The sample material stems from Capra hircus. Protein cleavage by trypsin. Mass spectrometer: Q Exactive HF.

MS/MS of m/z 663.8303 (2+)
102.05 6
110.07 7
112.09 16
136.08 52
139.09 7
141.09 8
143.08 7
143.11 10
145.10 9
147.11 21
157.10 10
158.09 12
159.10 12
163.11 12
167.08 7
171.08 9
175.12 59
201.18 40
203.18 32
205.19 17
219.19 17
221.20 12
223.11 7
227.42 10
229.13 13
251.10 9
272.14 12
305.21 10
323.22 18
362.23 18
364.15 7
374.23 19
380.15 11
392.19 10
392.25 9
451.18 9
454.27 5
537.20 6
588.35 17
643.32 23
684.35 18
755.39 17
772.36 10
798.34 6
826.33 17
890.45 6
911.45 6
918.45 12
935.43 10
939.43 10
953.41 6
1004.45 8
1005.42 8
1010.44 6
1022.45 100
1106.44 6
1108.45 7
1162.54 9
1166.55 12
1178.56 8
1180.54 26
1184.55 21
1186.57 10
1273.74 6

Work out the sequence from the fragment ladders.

A precursor at m/z 663.8303 with charge 2+ means a neutral mass of 1325.646 Da.

In the y series, reading runs from the C-terminus and begins at water plus a proton (19.018):
y1 175.12: +156.10 = R
y ion 643.32: +468.20 = an open gap
y ion 772.36: +129.04 = E
y ion 935.43: +163.07 = Y
From: last y ion; to: whole peptide (MH+); difference: 391.22 = S with the terminal +304.21

b ladder, read from the N-terminal end, beginning with a proton (1.007):
b1 392.25: +391.24 = S with the terminal +304.21
b3 684.35: +292.10 = maybe E + Y; order not shown
b4 755.39: +71.04 = A
b5 918.45: +163.06 = Y
Gap between the last b ion and the whole peptide (MH+, less water): 390.19 = an open gap

Between the cleavages of b 918.45 and y 175.12, by the precursor mass: 234.09 = maybe A + Y, or F + S; order not shown

Together the steps give (itraq8)-SYEAY<234.09>R, with each open stretch written as its mass.

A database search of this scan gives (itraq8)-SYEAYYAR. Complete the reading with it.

Gap 234.09 -> YA (234.100)
The whole peptide comes to 1325.656 Da, against 1325.646 measured.

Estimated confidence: firm, 99%
Fragment assignments: y1 = 175.12, immonium Y = 136.08, y5 = 643.32, b3 = 684.35, b4 = 755.39, immonium R-17 = 112.09, y2-17 = 229.13, y1-17 = 158.09, b5 = 918.45, y7 = 935.43, y3-17 = 392.19, y6 = 772.36, b1 = 392.25, internal YEA = 364.15, a5 = 890.45, immonium E = 102.05